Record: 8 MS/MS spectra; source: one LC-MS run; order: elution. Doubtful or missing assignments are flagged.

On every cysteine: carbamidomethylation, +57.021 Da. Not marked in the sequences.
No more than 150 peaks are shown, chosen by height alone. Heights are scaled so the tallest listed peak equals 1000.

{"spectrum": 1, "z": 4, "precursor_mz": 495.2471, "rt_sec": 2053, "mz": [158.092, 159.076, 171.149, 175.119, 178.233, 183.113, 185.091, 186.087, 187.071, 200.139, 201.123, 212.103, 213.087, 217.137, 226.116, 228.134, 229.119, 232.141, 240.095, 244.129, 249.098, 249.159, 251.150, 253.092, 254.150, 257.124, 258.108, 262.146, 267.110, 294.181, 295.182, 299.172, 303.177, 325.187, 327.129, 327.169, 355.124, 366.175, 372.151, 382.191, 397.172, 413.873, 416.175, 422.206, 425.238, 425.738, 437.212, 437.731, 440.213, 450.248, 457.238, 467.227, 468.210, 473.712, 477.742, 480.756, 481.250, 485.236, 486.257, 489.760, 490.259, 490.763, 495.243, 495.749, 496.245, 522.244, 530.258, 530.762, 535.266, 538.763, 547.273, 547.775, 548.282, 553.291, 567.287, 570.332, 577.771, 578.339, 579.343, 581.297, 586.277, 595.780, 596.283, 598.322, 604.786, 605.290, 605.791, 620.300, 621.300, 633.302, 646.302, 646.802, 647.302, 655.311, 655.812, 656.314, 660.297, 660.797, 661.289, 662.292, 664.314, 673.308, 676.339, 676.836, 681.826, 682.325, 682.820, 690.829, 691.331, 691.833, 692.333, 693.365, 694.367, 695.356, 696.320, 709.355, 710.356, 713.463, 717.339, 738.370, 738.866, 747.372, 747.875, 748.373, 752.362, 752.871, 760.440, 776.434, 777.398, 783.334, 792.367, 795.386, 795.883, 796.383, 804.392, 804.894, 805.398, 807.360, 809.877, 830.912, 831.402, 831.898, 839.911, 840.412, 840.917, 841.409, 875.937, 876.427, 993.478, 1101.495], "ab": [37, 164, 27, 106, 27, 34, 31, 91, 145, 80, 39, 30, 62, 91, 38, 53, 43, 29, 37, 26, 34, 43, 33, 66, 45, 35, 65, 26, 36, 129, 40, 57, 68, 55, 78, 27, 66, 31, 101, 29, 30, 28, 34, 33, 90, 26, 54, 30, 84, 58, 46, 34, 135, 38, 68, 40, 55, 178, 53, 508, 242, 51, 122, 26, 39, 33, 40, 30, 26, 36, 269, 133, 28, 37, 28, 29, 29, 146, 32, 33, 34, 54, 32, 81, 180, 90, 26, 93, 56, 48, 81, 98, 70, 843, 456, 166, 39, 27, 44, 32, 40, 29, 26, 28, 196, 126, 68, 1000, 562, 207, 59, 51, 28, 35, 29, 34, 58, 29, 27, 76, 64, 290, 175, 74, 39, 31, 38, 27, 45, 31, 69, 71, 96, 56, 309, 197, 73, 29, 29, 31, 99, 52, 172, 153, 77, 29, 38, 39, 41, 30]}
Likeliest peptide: IN(deam)AANIATDDERDKFAGR
Est. probability: 95%
Formula: C82H132N26O31
Explained intensity: 77%
Protein: Sodium/potassium-transporting ATPase subunit beta-2 (Atp1b2, P14231)
Peak identities: y12 2+ (690.829), y11 2+ (655.311), y12 2+ isotope (691.331), y8 2+ (489.760), y11 2+ isotope (655.812), y14 2+ (804.392), y13 2+ (747.372), y9 2+ (547.273), y8 2+ isotope (490.259), y12 2+ 2nd isotope (691.833), y14 2+ isotope (804.894), y12-H2O 2+ (681.826), y10 2+ (604.786), b5 (485.236), y13 2+ isotope (747.875), y15 2+ (839.911), y11 2+ 2nd isotope (656.314), int. N(deam)A-CO (159.076), y15 2+ isotope (840.412), y5 (578.339), int. N(deam)A (187.071), b5-NH3 (468.210), y9 2+ isotope (547.775), y12-H2O 2+ isotope (682.325), p 4+ (495.243), y1 (175.119), int. N(deam)AAN (372.151), y15-NH3 2+ (831.402), y11-NH3 2+ (646.802), y14-NH3 2+ (795.883), int. AN (186.087), y10 2+ isotope (605.290), y7 2+ (425.238), b6 (598.322), y11-H2O 2+ (646.302), int. NI-CO (200.139), y15 2+ 2nd isotope (840.917), y13-H2O 2+ (738.370), y13 2+ 2nd isotope (748.373), y14 2+ 2nd isotope (805.398), y14-H2O 2+ (795.386), y11-NH3 2+ isotope (647.302), y12-H2O 2+ 2nd isotope (682.820), y3 (303.177), int. N(deam)AA (258.108), y13-H2O 2+ isotope (738.866), y12 2+ 3rd isotope (692.333), y4 (450.248), int. ANI (299.172), y14-NH3 2+ isotope (796.383), y8-NH3 2+ (481.250), y11 3+ (437.212), y10-H2O 2+ (595.780), int. NI (228.134), y15-NH3 2+ isotope (831.898), y6 (693.365), y8 2+ 2nd isotope (490.763), a5 (457.238), b2 (229.119), y8-H2O 2+ (480.756), a2 (201.123), y1-NH3 (158.092), y9-NH3 2+ (538.763), int. AAN (257.124), b5-H2O (467.227), b6-NH3 (581.297), y10-H2O 2+ isotope (596.283), y5 isotope (579.343), y15-H2O 2+ (830.912), y2 (232.141), y6 isotope (694.367), y9 2+ 2nd isotope (548.282), y10 2+ 2nd isotope (605.791), y7 2+ isotope (425.738), y6-NH3 (676.339), int. DK (244.129)

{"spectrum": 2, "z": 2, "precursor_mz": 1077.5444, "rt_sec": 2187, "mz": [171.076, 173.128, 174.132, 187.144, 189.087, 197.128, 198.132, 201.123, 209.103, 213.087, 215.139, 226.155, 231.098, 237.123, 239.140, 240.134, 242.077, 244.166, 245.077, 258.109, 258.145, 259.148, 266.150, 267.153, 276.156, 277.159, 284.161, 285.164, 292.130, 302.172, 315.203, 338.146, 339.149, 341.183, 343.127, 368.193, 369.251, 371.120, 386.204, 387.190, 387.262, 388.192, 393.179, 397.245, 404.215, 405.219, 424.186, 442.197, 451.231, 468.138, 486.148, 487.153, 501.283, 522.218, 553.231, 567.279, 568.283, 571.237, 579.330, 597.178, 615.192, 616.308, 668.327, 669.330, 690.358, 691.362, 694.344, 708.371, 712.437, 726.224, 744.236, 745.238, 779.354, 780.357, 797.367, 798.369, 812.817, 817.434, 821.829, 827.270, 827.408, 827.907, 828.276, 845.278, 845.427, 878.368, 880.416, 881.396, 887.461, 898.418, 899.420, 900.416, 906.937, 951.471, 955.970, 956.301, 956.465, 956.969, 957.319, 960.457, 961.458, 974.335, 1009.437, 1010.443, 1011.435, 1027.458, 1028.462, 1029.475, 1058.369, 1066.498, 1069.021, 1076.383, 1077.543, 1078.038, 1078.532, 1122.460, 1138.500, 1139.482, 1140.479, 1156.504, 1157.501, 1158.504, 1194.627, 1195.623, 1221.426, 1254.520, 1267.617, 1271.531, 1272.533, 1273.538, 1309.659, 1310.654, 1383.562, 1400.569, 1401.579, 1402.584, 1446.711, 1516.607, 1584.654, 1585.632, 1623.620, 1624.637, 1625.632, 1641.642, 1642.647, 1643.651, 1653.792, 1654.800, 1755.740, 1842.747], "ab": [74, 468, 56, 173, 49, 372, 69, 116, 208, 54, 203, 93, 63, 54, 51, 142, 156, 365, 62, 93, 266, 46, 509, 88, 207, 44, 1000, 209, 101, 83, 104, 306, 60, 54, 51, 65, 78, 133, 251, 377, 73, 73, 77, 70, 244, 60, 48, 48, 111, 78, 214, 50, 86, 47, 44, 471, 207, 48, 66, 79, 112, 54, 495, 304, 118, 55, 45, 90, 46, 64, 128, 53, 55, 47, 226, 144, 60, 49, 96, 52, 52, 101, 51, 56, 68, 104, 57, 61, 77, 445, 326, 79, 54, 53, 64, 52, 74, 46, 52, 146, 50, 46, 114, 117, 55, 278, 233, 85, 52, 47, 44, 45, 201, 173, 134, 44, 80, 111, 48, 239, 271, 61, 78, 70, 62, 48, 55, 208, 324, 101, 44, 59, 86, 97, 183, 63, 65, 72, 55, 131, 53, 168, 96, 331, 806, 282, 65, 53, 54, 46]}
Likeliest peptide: AHELKEHN(deam)GHITGIDWAPK
Est. probability: 90%
Formula: C96H144N28O29
Explained intensity: 18%
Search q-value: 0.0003
Peak identities: y2 (244.166), b3 (338.146), b2 (209.103), p 2+ (1077.543), p 2+ isotope (1078.038), b8 (960.457), p 2+ 2nd isotope (1078.532), b6-H2O (690.358), b4 (451.231), y3 (315.203), b15 2+ isotope (827.907), y2-H2O (226.155), b6 (708.371), y4 (501.283), y11 (1194.627), y8 (887.461), b17 2+ isotope (956.465), y11 isotope (1195.623), b7 (845.427), b5 (579.330), y13 (1446.711), b15 (1653.792), b17 2+ (955.970), b3 isotope (339.149), y12 isotope (1310.654), b11 (1267.617), b6-H2O isotope (691.362), y5 (616.308), b15 isotope (1654.800), b15 2+ (827.408), b8 isotope (961.458), a7 (817.434), b17 2+ 2nd isotope (956.969), p-NH3 2+ (1069.021), y12 (1309.659)

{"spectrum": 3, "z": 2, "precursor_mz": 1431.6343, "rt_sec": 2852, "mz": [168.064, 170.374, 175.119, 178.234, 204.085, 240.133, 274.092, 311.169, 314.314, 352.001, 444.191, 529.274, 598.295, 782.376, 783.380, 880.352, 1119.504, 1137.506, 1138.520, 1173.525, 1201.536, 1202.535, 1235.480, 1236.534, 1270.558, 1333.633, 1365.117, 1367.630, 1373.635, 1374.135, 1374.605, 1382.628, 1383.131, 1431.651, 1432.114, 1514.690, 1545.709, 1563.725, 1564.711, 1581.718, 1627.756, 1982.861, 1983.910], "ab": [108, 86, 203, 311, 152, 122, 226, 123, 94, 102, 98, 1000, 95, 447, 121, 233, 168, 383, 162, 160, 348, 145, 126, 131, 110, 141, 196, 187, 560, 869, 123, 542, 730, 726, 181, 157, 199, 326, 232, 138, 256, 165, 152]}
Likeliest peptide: STLAQSYTPDHPSELPEEPSS(ph)PQER
Est. probability: 85%
Formula: C118H181N32O49P
Explained intensity: 50%
Protein: Microtubule-associated protein 2 (Map2, P20357)
Peak identities: y4 (529.274), p-H3PO4 2+ isotope (1383.131), p-H3PO4 2+ (1382.628), y7-H3PO4 (782.376), y10-H3PO4 (1137.506), b11 (1201.536), y14-H3PO4 (1563.725), b15 (1627.756), y7 (880.352), y1 (175.119), b13-H2O (1367.630), b18 (1982.861), b14 (1514.690), b11 isotope (1202.535), y21-H2O 2+ (1236.534), y10 (1235.480), y7-H3PO4 isotope (783.380), y5-H3PO4 (598.295)

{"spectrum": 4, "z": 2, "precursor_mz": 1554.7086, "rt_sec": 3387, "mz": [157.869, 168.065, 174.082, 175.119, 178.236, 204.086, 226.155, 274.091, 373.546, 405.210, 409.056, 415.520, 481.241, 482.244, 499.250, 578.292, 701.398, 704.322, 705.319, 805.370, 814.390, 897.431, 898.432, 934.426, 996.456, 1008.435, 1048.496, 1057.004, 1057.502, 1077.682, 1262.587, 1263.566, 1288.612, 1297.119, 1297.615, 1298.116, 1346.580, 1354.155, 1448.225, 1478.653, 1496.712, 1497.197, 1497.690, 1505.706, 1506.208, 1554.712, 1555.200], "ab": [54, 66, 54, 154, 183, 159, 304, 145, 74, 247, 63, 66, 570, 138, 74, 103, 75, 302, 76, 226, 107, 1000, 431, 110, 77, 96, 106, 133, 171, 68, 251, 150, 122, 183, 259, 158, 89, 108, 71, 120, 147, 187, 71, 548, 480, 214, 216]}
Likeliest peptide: DTSLPKGDT(ph)PPPETITDTNLETPSDTER selected as M+1
Est. probability: 90%
Formula: C126H204N33O56P
Explained intensity: 49%
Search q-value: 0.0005
Protein: Capping protein inhibiting regulator of actin like (Cracdl, E9Q3M9)
Peak identities: b9-H3PO4 (897.431), b9-H3PO4 isotope (898.432), int. PK (226.155), y6 (704.322), y24-H3PO4 2+ isotope (1297.615), y11 (1262.587), y3 (405.210), y7 (805.370), y24-H3PO4 2+ (1297.119), y19 2+ isotope (1057.502), y24-H3PO4 2+ 2nd isotope (1298.116), y1 (175.119), y19 2+ (1057.004), y13 (1478.653), y8 (934.426), b8 (814.390), y19-NH3 2+ (1048.496), y6 isotope (705.319)

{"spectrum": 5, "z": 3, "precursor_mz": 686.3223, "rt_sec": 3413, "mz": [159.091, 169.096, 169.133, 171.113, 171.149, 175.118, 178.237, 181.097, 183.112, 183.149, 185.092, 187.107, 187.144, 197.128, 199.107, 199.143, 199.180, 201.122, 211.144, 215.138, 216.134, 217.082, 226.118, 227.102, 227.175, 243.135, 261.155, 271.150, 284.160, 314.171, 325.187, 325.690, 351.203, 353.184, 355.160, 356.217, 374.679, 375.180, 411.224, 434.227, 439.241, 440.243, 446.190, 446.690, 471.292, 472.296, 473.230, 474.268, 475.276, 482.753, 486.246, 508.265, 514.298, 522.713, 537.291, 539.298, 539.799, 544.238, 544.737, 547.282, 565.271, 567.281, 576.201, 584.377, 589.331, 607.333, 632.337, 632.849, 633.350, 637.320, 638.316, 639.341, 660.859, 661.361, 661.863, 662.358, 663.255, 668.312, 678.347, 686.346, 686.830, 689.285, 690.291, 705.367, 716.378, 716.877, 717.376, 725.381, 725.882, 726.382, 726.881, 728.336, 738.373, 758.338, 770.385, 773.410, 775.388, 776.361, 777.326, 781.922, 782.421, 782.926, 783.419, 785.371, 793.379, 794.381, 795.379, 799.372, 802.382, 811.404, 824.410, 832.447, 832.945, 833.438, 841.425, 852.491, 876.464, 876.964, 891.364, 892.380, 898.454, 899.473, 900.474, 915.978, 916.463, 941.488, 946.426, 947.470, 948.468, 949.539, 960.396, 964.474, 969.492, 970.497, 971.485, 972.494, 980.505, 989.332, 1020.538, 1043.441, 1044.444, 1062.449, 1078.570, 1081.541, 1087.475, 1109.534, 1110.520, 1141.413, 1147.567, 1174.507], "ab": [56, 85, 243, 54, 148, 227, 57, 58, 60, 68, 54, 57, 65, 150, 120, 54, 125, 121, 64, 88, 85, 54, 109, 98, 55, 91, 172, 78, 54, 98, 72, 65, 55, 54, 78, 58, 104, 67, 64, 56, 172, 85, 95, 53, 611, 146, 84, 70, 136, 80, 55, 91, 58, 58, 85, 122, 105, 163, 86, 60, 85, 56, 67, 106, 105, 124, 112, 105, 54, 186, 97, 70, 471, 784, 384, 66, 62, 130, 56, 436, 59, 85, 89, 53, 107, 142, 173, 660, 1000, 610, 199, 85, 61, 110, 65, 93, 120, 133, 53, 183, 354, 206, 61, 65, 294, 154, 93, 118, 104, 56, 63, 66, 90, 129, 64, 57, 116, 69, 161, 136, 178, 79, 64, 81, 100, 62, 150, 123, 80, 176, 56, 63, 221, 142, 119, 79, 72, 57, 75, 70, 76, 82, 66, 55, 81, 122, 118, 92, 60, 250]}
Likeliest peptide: LWAHVYAGAPVSS(ph)PEYTK selected as M+1
Est. probability: 55%
Also possible: LWAHVYAGAPVS(ph)SPEYTK selected as M+1 - 20%
Same sequence; the site is what is uncertain.
Peak identities for the first candidate: y7-H3PO4 (793.379), b9 (969.492), y5 (637.320), b8 (898.454), y9 2+ (544.238), y7-H3PO4 isotope (794.381), b17-H2O 2+ (946.426), b9 isotope (970.497), b5 (607.333), b5-H2O (589.331), y7-H3PO4 2nd isotope (795.379), b4 (508.265), y9 2+ isotope (544.737), y9 (1087.475), b6 (770.385), y3 (411.224), b7 (841.425), immonium W (159.091)

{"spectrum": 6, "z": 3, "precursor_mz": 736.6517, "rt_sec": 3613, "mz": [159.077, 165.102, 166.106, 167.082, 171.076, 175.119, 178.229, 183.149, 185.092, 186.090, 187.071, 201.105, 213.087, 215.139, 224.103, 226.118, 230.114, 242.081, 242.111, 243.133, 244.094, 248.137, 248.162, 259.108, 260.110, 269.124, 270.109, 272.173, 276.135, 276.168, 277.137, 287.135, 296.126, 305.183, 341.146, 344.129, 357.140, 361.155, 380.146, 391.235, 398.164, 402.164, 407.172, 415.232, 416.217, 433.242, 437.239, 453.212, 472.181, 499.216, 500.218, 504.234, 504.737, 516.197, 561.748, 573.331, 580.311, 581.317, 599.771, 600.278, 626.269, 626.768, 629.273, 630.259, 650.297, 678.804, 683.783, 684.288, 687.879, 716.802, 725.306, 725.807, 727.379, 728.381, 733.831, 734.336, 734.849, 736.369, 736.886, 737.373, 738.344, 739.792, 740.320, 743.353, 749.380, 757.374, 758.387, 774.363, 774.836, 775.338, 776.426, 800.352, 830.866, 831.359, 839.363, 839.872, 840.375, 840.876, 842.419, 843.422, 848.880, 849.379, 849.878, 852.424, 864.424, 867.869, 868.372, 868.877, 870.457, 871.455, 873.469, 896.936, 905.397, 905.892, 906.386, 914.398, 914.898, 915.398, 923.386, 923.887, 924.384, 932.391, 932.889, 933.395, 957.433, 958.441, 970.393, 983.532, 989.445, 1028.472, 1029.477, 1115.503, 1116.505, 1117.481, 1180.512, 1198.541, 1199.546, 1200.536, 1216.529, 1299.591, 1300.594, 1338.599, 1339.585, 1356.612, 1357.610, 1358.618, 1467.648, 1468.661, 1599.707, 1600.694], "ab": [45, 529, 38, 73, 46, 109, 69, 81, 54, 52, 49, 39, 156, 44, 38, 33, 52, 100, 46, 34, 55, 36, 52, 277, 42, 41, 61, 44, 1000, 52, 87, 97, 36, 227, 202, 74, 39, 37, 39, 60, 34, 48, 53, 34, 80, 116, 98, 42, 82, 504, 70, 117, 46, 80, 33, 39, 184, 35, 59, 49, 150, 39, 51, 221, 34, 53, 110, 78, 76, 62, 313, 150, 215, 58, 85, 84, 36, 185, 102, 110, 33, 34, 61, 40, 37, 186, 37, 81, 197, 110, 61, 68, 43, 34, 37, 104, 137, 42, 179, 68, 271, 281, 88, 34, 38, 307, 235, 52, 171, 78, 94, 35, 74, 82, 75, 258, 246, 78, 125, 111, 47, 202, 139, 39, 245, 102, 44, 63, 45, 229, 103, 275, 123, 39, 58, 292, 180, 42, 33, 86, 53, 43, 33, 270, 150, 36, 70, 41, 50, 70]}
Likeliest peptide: VEDEGNYTCEFATFPNGTR selected as M+1
Est. probability: 30%
Peak identities: y15 2+ (867.869), y15 2+ isotope (868.372), y16 2+ (932.391), y16 2+ isotope (932.889), y14 2+ 2nd isotope (840.375), y16-H2O 2+ (923.386), y16-H2O 2+ isotope (923.887), y1 (175.119), y14 2+ isotope (839.872), y11 (1299.591), y11 isotope (1300.594), y15 2+ 2nd isotope (868.877), y2 (276.168), y16-H2O 2+ 2nd isotope (924.384), y14-NH3 2+ (830.866), y14 2+ 3rd isotope (840.876), y16 2+ 2nd isotope (933.395), y14 2+ (839.363), y11 2+ (650.297)

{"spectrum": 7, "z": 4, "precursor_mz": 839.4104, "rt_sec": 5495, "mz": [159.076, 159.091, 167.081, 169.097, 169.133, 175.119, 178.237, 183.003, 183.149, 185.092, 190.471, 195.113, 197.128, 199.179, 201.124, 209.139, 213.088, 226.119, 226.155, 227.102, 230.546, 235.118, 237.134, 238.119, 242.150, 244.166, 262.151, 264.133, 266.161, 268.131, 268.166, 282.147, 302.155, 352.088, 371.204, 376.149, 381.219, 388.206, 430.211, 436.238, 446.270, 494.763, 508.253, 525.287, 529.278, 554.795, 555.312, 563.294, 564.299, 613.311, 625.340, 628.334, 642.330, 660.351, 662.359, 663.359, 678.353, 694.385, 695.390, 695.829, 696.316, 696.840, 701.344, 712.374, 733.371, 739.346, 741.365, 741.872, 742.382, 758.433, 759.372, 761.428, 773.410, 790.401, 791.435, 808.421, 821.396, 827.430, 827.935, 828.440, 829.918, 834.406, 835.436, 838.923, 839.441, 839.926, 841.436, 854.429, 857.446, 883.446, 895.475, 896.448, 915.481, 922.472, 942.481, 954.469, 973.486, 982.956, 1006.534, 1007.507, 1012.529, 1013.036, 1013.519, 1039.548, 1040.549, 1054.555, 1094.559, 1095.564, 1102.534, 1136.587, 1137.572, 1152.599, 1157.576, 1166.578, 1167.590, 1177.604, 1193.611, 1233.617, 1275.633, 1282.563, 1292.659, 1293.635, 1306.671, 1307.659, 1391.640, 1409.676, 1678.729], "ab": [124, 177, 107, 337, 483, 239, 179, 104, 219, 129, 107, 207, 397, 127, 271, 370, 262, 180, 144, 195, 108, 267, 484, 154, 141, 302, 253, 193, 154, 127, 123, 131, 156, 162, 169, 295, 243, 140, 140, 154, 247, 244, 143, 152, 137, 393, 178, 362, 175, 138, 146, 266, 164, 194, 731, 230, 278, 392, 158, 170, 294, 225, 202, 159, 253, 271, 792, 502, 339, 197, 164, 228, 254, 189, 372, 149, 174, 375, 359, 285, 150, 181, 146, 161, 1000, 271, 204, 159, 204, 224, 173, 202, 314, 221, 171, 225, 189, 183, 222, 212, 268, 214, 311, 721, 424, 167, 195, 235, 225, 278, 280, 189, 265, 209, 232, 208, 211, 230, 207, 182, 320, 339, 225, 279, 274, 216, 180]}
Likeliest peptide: HVPASAVVSSAMNSAPVLGTSPSS(ph)PTFTFALSR selected as M+1
Est. probability: 90%
Also possible: HVPASAVVSSAMNSAPVLGTSPS(ph)SPTFTFALSR selected as M+1 - 5%
Same sequence; the site is what is uncertain.
Formula: C144H230N39O49PS
Explained intensity: 29%
Protein: Rho GTPase-activating protein 23 (Arhgap23, Q69ZH9)
Peak identities for the first candidate: b7 (662.359), y9 (1039.548), b2 (237.134), y9 isotope (1040.549), y10-H3PO4 2+ (554.795), y6 (694.385), a2 (209.139), b6 (563.294), y12-H3PO4 (1292.659), b12 (1137.572), y13 2+ (739.346), b25-H3PO4 2+ (1157.576), y2 (262.151), y4 (446.270), b11-H2O 2+ (494.763), b8 2+ (381.219), y1 (175.119), b7 isotope (663.359), b13-H2O (1233.617), b8 (761.428), b15-NH3 2+ (696.840), b11 (1006.534), b15 (1409.676), b21-H2O 2+ (973.486), int. PVLGTS (555.312), b6 isotope (564.299), y12 2+ (695.829), int. PSS(ph) (352.088), y6 isotope (695.390), b6 2+ (282.147), int. VPA (268.166)

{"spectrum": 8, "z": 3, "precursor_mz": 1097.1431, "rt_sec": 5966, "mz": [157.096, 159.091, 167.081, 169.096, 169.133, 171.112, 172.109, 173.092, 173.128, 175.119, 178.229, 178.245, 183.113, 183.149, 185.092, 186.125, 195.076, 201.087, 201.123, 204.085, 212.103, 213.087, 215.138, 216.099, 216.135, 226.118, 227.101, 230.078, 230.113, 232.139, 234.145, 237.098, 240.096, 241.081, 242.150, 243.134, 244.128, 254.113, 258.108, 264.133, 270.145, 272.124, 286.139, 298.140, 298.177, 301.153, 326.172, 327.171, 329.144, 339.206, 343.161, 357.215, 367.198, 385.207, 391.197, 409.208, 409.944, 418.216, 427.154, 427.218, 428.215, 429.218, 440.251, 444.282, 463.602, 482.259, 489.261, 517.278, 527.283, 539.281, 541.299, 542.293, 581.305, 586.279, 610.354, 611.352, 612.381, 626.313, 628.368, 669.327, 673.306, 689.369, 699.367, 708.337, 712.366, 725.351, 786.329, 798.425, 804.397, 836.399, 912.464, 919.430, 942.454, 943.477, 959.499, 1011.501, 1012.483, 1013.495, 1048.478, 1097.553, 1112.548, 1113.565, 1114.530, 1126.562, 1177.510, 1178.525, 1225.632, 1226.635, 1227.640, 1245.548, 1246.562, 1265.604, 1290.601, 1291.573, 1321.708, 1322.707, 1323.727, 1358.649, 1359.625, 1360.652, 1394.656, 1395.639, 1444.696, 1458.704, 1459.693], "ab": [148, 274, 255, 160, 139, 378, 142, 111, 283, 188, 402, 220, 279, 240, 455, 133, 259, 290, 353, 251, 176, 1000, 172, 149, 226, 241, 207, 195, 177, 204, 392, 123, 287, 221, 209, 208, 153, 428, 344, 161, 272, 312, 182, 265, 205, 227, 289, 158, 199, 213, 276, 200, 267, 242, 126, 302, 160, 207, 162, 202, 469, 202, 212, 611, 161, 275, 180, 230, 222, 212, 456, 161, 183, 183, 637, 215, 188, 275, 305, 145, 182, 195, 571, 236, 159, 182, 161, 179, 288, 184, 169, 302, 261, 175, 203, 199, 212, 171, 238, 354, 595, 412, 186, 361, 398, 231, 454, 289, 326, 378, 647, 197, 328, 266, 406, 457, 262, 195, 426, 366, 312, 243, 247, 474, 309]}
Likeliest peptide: SLSIT(ph)PEAFDSDEELGDILEEDDSLAWGR
Est. probability: 55%
Also possible: SLS(ph)ITPEAFDSDEELGDILEEDDSLAWGR - 20%; S(ph)LSITPEAFDSDEELGDILEEDDSLAWGR - 10%
Same sequence; the site is what is uncertain.
Protein: Protein bassoon (Bsn, O88737)
Peak identities for the first candidate: y10 (1177.510), b12-H3PO4 (1245.548), b2 (201.123), y11 (1290.601), y8 (919.430), y7 (804.397), a2 (173.128), b2-H2O (183.113), immonium W (159.091), b3-H2O (270.145), y9 (1048.478), y3 (418.216), y2 (232.139), y6 (689.369), y1 (175.119), y15-NH3 2+ (836.399), y4 (489.261)

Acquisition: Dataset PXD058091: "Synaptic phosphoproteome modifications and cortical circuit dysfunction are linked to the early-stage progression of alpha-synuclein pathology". Derived from Mus musculus. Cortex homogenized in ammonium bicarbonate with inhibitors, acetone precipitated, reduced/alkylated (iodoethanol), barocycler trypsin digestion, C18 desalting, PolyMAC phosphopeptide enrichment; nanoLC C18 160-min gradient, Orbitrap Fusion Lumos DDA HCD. Recorded for this sample: strain: C57; material: sensorimotor cortex homogenate; treatment: alpha-synuclein preformed fibrils; time: 3 months post-injection; extract: phosphopeptide enrichment (PolyMAC). Peptides were generated by digestion with trypsin. Measured on Orbitrap Fusion Lumos (HCD).